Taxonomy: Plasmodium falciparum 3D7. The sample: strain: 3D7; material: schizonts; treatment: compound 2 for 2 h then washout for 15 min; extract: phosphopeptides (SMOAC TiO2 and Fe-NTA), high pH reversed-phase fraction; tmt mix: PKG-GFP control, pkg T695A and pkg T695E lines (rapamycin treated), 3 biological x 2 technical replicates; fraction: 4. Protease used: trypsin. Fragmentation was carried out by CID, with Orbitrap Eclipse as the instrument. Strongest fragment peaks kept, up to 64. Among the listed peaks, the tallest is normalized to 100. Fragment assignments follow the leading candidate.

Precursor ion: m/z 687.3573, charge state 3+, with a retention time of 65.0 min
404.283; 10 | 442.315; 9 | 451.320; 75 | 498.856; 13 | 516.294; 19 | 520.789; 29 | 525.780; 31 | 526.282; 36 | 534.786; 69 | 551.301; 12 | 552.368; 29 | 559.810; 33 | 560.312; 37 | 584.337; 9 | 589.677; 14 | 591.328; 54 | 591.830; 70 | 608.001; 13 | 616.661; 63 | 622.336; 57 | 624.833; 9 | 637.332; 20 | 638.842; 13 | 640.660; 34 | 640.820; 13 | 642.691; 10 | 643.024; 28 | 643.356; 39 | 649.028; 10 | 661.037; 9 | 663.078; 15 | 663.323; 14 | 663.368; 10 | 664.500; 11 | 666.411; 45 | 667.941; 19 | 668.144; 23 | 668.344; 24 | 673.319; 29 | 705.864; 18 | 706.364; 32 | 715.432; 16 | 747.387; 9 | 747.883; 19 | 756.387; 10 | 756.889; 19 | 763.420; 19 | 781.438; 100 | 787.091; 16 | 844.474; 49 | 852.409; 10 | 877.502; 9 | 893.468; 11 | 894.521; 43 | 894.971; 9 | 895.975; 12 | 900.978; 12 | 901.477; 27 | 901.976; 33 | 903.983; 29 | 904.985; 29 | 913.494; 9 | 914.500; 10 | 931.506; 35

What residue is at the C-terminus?
That is lysine (K).

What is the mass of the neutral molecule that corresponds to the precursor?
2059.050 Da, i.e. (m/z − 1.00728) × 3.

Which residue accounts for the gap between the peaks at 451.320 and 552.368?
The gap is 101.048, which matches threonine (T), residue mass 101.048.

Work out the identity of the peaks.
781.438 = y4, 451.320 = y1, 591.830 = b8-H3PO4^2 13C, 534.786 = b7-H3PO4^2, 591.328 = b8-H3PO4^2, 844.474 = b5-H3PO4, 666.411 = y3, 894.521 = y5, 560.312 = y7^2 13C, 931.506 = b6-H3PO4, 559.810 = y7^2, 706.364 = b10-H3PO4^2 13C, 552.368 = y2, 516.294 = y6^2, 763.420 = y4-H2O, 705.864 = b10-H3PO4^2, 715.432 = b4-H3PO4, 551.301 = y7-NH3^2, 404.283 = b1, 756.387 = b11-H3PO4^2, 877.502 = y5-NH3

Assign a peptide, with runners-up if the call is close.
(+304.21)-VIS(+79.97)EESHLDNTK(+304.21)
Posterior probability: 99%

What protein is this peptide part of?
Uncharacterized protein PF3D7_1225600 (PF3D7_1225600, Q8I5G1), residues 280 to 291.

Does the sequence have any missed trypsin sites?
It has none.